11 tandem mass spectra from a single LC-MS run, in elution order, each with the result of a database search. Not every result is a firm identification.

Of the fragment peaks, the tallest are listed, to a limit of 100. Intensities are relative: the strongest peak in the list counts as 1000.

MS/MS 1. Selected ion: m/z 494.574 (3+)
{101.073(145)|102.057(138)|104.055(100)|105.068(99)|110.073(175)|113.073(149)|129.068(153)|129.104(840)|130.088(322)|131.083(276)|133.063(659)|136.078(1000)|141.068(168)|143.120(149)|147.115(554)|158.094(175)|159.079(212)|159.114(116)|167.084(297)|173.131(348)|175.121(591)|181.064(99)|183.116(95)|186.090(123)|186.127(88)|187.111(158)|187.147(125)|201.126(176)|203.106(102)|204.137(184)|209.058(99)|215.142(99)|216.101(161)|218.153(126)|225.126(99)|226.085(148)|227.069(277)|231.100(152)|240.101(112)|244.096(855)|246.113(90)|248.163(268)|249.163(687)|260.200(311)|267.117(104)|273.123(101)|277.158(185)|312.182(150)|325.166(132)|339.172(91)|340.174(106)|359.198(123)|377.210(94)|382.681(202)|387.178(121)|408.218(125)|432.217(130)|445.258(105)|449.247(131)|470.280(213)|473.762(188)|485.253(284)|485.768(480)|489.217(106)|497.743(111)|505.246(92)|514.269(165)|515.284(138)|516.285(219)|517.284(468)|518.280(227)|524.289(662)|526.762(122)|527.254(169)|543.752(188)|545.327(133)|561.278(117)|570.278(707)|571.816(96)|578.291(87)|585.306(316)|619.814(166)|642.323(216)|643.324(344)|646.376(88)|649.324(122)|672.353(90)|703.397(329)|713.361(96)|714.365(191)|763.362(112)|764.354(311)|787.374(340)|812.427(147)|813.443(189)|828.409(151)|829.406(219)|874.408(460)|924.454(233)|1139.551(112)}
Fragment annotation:
244.096 b2
129.104 y1-18
570.278 y10^2+
147.115 y1
130.088 y1-17
585.306 y5
227.069 b2-17
248.163 y2
924.454 y8
110.073 H immonium
619.814 y11^2+
514.269 y4
216.101 a2
226.085 b2-18
101.073 Q immonium
102.057 E immonium
359.198 y3-18
526.762 y9^2+
561.278 y10-18^2+
1139.551 y10
377.210 y3
Putative IDs:
  DQVSQD[-18.0106]EIAHETK, probability 60%
  DQVSQDE[-18.0106]IAHETK, probability 30%
The fragments leave the site open.

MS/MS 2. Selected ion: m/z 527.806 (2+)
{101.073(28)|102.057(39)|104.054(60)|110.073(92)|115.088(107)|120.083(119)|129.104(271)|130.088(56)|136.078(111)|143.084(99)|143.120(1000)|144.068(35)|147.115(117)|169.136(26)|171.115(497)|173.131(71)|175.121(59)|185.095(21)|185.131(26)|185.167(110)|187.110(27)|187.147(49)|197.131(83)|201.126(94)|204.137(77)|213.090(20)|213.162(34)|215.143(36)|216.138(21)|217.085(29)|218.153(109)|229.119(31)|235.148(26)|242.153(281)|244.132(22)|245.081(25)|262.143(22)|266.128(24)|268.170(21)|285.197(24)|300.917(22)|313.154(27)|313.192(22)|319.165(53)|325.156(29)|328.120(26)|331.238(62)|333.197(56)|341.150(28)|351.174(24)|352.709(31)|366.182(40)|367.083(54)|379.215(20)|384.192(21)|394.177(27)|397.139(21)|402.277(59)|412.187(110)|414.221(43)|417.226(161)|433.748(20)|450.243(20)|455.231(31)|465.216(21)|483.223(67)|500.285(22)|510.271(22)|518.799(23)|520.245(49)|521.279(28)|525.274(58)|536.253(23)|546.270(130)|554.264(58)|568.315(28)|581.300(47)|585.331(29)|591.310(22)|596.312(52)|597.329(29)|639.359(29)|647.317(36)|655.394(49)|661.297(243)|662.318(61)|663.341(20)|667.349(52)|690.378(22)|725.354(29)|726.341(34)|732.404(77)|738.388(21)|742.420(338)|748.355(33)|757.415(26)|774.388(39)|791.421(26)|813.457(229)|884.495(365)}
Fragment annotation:
143.120 a2
171.115 b2
884.495 y10
742.420 y8
242.153 b3
129.104 y1-18
813.457 y9
147.115 y1
218.153 y2
115.088 internal-AA-28
143.084 internal-AA
201.126 y2-17
331.238 y3
402.277 y4
554.264 b7
130.088 y1-17
325.156 internal-D[-18.0106]GVA
341.150 internal-SD[-18.0106]GV
185.131 internal-IA
285.197 a4
518.799 p-18^2+
536.253 b7-18
313.192 b4
433.748 y10-18^2+
Putative IDs:
  GIAASD[-18.0106]GVAIAK, probability 85%
Bonds covered: 8 of 11

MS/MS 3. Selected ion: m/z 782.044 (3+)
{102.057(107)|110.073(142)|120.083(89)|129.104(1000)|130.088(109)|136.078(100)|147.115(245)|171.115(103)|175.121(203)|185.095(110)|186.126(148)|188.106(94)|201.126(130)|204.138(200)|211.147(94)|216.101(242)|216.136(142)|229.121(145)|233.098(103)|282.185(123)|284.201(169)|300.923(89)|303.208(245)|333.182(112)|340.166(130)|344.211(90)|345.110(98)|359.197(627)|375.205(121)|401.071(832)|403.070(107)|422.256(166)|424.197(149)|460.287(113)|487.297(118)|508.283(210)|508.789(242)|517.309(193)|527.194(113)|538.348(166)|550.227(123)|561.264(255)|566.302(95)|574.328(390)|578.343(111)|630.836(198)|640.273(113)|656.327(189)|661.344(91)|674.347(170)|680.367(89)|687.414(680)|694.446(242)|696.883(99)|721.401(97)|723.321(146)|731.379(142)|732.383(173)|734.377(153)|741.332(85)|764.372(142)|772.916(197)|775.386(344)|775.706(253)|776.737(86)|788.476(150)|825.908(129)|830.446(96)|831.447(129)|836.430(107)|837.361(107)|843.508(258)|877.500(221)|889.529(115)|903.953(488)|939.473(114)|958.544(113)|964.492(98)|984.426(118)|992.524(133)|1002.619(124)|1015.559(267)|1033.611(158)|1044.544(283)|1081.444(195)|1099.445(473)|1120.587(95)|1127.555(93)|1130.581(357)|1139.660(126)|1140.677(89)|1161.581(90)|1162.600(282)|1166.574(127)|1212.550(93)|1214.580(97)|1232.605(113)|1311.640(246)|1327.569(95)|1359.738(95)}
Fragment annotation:
129.104 y1-18
687.414 y6
359.197 y3
1099.445 b9
574.328 y5
1130.581 y11
775.386 p-18^3+
1015.559 y10
843.508 y8
775.706 p-17^3+
147.115 y1
508.789 y10^2+ isotope
508.283 y10^2+
1081.444 b9-18
422.256 y8^2+
723.321 b6-18
110.073 H immonium
550.227 b9^2+
487.297 y4
984.426 b8
527.194 b4
958.544 y9
640.273 b5
130.088 y1-17
837.361 b7-18
102.057 a1
233.098 a2
345.110 internal-DGDG
1327.569 b11
1212.550 b10
344.211 y6^2+
741.332 b6
Putative IDs:
  EMEHLTNEDIDGDGVISKPDK with an M+2 precursor, probability 99%
Bonds covered: 14 of 20

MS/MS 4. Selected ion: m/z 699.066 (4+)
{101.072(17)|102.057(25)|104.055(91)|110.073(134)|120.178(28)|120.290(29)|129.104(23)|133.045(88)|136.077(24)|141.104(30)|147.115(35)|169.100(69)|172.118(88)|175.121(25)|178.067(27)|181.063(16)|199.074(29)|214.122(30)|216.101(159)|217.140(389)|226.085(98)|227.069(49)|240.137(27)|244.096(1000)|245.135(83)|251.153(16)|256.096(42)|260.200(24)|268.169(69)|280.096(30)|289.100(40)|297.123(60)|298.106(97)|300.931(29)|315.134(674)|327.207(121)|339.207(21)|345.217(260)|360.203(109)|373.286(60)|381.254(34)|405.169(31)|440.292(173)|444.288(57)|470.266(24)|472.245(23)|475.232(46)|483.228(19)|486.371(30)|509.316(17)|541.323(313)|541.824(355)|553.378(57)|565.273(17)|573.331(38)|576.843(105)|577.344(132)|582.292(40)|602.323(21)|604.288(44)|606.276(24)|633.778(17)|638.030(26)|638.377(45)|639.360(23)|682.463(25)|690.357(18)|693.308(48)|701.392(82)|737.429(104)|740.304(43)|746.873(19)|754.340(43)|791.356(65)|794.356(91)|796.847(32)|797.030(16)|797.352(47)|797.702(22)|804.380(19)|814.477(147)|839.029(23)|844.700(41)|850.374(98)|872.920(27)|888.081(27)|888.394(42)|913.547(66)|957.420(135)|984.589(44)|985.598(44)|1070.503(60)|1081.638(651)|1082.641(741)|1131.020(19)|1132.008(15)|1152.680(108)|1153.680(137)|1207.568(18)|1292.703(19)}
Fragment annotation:
217.140 a2
957.420 y8
110.073 H immonium
360.203 y3
850.374 y21^3+
104.055 M immonium
794.356 y7
133.045 C(cam) immonium
245.135 b2
1070.503 y9
693.308 y6
475.232 y4
604.288 y10^2+
754.340 y19^3+
405.169 b3
872.920 y15^2+
638.030 y21^4+
175.121 y1
136.077 Y immonium
606.276 y5
804.380 y14^2+
1131.020 y19^2+
746.873 y13^2+
1207.568 y10
101.072 Q immonium
797.030 y20^3+
Putative IDs:
  MLC[+57.0215]QNC[+57.0215]NQHDATIHLYTSMN[+0.9840]GQR, probability 98%
Bonds covered: 15 of 22

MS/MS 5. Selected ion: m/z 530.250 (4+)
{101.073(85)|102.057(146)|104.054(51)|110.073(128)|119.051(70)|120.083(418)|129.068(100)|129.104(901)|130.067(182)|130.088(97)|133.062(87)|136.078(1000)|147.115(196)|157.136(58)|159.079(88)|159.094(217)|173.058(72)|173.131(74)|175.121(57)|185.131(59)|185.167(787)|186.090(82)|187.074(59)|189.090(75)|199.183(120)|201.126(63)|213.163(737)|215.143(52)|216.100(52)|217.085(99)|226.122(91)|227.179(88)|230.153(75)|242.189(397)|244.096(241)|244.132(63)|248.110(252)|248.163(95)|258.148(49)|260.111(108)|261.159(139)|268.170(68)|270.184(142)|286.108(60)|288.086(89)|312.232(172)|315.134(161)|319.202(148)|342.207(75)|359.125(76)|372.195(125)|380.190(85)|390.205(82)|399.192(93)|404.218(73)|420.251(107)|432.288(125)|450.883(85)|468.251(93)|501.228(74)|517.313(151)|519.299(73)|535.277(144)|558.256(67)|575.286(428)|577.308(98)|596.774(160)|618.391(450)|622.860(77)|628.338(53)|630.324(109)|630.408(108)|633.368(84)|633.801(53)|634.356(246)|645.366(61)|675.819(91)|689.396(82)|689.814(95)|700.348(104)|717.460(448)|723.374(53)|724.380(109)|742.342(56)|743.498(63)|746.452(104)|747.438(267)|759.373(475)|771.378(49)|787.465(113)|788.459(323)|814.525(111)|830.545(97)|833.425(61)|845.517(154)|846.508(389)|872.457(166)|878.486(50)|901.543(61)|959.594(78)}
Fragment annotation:
136.078 Y immonium
129.104 y1-18
759.373 b7-18
575.286 y5
120.083 F immonium
159.094 W immonium
147.115 y1
315.134 internal-GQE
596.774 b10^2+
102.057 E immonium
261.159 y2
110.073 H immonium
372.195 y3-18
630.324 b6
217.085 b2
130.088 y1-17
689.814 b11^2+
380.190 b7-18^2+
101.073 Q immonium
390.205 y3
189.090 a2
558.256 y5-17
244.132 y2-17
Putative IDs:
  TDKEGVFHYDWYGQENK with an M+2 precursor, probability 90%
Bonds covered: 8 of 16

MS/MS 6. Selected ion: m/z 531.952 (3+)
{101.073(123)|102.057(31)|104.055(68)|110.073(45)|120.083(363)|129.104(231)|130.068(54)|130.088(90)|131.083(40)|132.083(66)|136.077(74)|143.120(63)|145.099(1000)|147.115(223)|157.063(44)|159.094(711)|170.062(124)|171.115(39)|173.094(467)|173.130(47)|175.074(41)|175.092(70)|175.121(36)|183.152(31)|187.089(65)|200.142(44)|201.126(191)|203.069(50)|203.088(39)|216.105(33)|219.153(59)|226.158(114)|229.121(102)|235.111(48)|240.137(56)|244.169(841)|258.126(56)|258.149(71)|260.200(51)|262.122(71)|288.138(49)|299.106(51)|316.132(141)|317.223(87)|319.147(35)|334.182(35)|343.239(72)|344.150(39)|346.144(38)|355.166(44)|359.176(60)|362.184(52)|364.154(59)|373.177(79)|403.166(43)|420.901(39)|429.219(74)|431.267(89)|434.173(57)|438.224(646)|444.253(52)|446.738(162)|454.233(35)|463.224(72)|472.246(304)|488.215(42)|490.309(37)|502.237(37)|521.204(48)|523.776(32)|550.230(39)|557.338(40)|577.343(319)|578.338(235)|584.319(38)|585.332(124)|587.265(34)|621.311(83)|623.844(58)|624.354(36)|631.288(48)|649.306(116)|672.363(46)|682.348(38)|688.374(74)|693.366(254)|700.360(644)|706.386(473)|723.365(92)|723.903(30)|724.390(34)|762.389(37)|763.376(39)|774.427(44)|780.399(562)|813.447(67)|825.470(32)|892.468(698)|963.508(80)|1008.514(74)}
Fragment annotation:
700.360 b6
780.399 y7
120.083 F immonium
472.246 b4
693.366 y6
578.338 y5
129.104 y1-18
147.115 y1
585.332 b5
130.088 y1-17
431.267 y4
317.223 y3
373.177 b3
1008.514 y9
463.224 internal-ISDF
258.149 b2
813.447 b7
187.089 b3^2+
434.173 internal-DFNG
240.137 b2-18
444.253 a4
260.200 y2
672.363 a6
355.166 b3-18
557.338 a5
763.376 y7-17
344.150 internal-EDV
682.348 b6-18
762.389 y7-18
454.233 b4-18
102.057 E immonium
Putative IDs:
  KEDVIDISDFNGIK with an M+1 precursor, probability 99%
Bonds covered: 12 of 13

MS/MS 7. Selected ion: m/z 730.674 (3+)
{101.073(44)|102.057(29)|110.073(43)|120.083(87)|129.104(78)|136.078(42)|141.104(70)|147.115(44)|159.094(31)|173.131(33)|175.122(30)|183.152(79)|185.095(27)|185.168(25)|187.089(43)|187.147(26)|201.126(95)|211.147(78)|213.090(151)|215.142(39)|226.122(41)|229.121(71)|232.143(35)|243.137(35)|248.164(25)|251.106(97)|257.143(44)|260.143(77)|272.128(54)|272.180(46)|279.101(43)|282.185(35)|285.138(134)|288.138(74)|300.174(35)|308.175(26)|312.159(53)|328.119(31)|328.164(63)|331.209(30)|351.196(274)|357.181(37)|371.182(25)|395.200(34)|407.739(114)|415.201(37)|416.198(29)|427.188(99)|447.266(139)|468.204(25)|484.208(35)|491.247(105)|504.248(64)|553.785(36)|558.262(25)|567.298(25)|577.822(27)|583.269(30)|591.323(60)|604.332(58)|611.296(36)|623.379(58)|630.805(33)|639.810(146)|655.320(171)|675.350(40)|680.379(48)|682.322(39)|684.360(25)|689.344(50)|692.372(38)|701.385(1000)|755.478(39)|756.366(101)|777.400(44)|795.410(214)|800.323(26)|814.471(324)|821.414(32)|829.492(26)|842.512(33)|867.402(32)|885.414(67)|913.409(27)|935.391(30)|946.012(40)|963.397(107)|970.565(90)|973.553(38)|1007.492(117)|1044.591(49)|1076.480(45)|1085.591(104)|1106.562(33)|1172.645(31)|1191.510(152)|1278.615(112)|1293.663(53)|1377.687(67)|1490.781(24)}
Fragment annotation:
655.320 y5
1191.510 b10
963.397 b8
756.366 y6
251.106 a2
120.083 F immonium
129.104 y1-18
885.414 y7
328.164 y5^2+
591.323 y5-64
1076.480 b9
147.115 y1
110.073 H immonium
279.101 b2
136.078 Y immonium
692.372 y6-64
395.200 y3
867.402 y7-18
821.414 y7-64
102.057 E immonium
248.164 y2
558.262 y4
Putative IDs:
  DYLDHDGFIDIETPYM[+15.9949]TK with an M+1 precursor, probability 99%
Bonds covered: 11 of 17

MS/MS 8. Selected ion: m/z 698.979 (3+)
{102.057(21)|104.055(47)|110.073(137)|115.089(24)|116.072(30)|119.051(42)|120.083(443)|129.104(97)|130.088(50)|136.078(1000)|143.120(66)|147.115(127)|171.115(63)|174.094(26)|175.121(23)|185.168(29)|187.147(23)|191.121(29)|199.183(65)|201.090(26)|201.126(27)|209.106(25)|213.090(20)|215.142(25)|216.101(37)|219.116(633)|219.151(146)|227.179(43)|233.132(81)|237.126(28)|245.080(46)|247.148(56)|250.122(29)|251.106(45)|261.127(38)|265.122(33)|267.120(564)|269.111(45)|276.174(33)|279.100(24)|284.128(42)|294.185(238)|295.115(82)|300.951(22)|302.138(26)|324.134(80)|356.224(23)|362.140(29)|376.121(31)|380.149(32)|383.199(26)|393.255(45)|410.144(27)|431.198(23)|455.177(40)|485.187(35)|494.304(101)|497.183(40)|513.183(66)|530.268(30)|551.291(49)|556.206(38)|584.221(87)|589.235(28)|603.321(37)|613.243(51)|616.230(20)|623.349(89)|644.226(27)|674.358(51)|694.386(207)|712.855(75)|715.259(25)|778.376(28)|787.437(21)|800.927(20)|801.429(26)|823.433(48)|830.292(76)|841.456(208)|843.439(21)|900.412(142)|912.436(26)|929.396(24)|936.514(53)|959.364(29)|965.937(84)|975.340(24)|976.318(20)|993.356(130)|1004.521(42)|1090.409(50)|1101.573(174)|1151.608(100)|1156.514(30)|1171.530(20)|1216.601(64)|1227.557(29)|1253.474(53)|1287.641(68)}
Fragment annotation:
136.078 Y immonium
219.116 internal-FA
267.120 a2
120.083 F immonium
294.185 y2
841.456 y7
694.386 y6
1101.573 y9
219.151 internal-VF-28
900.412 y15^2+
110.073 H immonium
993.356 b8
147.115 y1
494.304 y4
129.104 y1-18
623.349 y5
965.937 y16^2+
295.115 b2
233.132 internal-PY-28
324.134 internal-HAD
712.855 y12^2+
1287.641 y11
513.183 internal-DEMH
1216.601 y10
247.148 internal-VF
1253.474 b10
1090.409 b9
130.088 y1-17
551.291 y9^2+
104.055 M immonium
245.080 internal-DE
269.111 internal-MH
393.255 y3
284.128 internal-ADP
1004.521 y8
455.177 internal-MHAD
497.183 b8^2+
261.127 internal-PY
276.174 y2-18
376.121 internal-MDE
191.121 internal-FA-28
778.376 y13^2+
410.144 b3
201.126 internal-TV
201.090 internal-AE
302.138 internal-AET
209.106 internal-HA
975.340 b8-18
102.057 E immonium
213.090 internal-DP
Putative IDs:
  YMDEMHADPYFAETVFK with an M+1 precursor, probability 99%
Bonds covered: 16 of 16

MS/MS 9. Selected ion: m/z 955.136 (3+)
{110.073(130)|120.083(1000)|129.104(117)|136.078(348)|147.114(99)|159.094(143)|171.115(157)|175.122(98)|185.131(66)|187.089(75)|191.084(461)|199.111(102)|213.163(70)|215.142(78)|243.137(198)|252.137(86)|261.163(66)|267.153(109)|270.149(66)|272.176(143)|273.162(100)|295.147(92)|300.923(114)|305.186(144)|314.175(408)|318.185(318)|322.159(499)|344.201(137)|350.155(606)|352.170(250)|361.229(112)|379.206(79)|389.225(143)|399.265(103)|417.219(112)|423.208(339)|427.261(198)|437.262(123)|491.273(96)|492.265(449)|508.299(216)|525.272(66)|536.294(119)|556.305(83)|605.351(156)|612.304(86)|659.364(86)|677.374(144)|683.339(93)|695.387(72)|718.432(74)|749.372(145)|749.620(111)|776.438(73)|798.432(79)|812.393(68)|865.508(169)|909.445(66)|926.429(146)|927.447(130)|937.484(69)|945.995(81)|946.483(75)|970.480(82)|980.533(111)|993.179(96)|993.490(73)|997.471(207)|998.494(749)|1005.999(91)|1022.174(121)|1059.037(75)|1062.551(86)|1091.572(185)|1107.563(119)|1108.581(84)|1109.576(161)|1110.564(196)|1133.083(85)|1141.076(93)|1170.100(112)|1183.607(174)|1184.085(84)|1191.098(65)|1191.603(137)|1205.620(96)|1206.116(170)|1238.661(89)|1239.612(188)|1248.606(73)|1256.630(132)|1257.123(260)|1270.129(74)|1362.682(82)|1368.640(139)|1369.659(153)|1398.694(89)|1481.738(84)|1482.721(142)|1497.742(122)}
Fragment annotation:
120.083 F immonium
350.155 b2
322.159 a2
136.078 Y immonium
1257.123 y22^2+ isotope
1091.572 y10
677.374 y6
159.094 W immonium
344.201 internal-FPV
1256.630 y22^2+
110.073 H immonium
129.104 y1-18
147.114 y1
659.364 y6-18
379.206 y3
1059.037 y19^2+
Putative IDs:
  YWM[+15.9949]TFNEINSALHFPVMSQGLTMK with an M+2 precursor, probability 65%
  YWMTFNEINSALHFPVM[+15.9949]SQGLTMK with an M+2 precursor, probability 10%
The fragments leave the site open.

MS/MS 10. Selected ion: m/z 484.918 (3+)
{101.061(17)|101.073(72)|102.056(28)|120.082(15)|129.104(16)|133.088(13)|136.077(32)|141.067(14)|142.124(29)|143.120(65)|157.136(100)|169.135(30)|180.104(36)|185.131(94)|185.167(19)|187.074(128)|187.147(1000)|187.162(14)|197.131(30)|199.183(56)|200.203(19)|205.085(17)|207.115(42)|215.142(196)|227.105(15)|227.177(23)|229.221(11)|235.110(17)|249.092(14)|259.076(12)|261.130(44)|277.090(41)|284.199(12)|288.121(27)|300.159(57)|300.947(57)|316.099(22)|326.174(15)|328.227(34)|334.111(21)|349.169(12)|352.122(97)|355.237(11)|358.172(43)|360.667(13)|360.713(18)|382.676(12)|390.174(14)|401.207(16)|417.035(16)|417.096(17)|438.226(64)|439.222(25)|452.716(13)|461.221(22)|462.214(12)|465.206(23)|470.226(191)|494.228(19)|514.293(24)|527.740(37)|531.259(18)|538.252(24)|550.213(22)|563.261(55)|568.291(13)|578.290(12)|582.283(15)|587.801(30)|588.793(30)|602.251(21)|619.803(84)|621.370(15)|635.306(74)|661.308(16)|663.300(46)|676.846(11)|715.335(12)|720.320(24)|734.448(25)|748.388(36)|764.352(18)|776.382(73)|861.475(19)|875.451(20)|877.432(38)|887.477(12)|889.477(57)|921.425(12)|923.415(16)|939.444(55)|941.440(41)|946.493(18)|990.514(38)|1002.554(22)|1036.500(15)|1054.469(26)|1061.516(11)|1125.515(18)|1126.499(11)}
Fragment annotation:
187.147 a2
215.142 b2
187.074 y2-18
352.122 y3
300.159 internal-LAD
939.444 y8
328.227 b3
197.131 b2-18
102.056 E immonium
288.121 y3-64
1054.469 y9
514.293 b5
465.206 y4
334.111 y3-18
875.451 b8
1125.515 y10
205.085 y2
401.207 y4-64
390.174 internal-LM[+15.9949]E
578.290 y5
1061.516 y10-64
Putative IDs:
  TLLADPELLLM[+15.9949]EG with a sodium ion in place of a proton (+21.982 Da); the site is not settled, probability 90%

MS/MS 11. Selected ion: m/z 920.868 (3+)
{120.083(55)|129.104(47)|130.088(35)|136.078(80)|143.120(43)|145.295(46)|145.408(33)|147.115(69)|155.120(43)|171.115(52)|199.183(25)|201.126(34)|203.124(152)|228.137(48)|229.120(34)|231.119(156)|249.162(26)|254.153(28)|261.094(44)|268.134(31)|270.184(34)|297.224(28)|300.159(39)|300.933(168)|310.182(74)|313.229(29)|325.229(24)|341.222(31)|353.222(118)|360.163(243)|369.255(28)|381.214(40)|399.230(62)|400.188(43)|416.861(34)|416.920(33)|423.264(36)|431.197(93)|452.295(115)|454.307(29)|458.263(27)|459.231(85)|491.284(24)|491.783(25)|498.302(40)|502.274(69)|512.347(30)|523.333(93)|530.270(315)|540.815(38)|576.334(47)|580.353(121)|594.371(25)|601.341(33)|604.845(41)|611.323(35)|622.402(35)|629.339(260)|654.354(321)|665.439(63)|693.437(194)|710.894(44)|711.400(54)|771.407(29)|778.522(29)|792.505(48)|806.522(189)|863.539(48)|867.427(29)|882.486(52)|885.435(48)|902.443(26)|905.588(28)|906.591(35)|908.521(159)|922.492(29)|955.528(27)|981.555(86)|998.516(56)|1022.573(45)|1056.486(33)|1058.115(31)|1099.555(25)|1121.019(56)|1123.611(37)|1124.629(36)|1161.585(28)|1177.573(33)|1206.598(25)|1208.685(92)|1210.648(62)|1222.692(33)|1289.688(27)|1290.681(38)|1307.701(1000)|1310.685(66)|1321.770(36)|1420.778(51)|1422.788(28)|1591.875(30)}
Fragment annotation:
1307.701 y12
654.354 y12^2+
530.270 b5
629.339 b6
360.163 b3
908.521 y8
231.119 b2
203.124 a2
459.231 b4
136.078 Y immonium
310.182 y2
502.274 a5
147.115 y1
399.230 internal-EVAV
1210.648 y11
711.400 y13^2+ isotope
171.115 internal-VA
1420.778 y13
228.137 internal-VAG
129.104 y1-18
1022.573 y9
261.094 internal-ME
710.894 y13^2+
143.120 internal-VA-28
400.188 internal-PSTN
300.159 internal-EVA
1290.681 y12-17
1123.611 y10
423.264 y3
130.088 y1-17
611.323 b6-18
270.184 internal-VAV
201.126 internal-TV
229.120 internal-EV
601.341 a6
341.222 internal-VAGL
1289.688 y12-18
Putative IDs:
  VMEVAVP[+15.9949]VGVVAGLIPSTNPTSTVIYK with an M+3 precursor, probability 85%
  VMEVAVPVGVVAGLIP[+15.9949]STNPTSTVIYK with an M+3 precursor, probability 5%
The fragments leave the site open.
Bonds covered: 14 of 26

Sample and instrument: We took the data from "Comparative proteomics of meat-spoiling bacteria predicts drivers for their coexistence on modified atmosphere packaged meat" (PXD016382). Experimental condition: material: bacterial cells; medium: meat simulation medium; time: exponential growth phase. Enzymatic digestion was performed using trypsin. Instrument: Q Exactive HF-X (fragmentation by HCD).